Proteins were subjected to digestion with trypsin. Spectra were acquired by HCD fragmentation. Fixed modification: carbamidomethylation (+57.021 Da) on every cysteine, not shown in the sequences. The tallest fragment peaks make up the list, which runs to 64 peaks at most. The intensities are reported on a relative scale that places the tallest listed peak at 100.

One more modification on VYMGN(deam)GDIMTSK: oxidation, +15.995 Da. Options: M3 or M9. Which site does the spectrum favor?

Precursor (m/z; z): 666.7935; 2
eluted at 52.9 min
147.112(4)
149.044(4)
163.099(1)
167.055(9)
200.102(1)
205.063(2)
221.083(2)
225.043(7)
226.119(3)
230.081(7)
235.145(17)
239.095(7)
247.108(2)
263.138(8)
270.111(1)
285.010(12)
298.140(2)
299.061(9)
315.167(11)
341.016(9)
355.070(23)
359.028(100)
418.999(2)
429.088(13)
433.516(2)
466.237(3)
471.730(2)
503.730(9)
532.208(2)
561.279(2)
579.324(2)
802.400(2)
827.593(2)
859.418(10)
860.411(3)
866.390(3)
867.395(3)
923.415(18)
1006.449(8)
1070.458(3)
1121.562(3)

Looking at y4 at 466.237, y8 at 866.390 and y9 at 923.415, the match is with M3, not with M9. The site is M3: VYM(ox)GN(deam)GDIMTSK.

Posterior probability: 95%
Annotated peaks:
- y1, 147.112
- a2, 235.145
- b2, 263.138
- y4, 466.237
- y5, 579.324
- y8, 866.390
- y8 isotope, 867.395
- y9, 923.415
- y10-CH4SO, 1006.449
- y10, 1070.458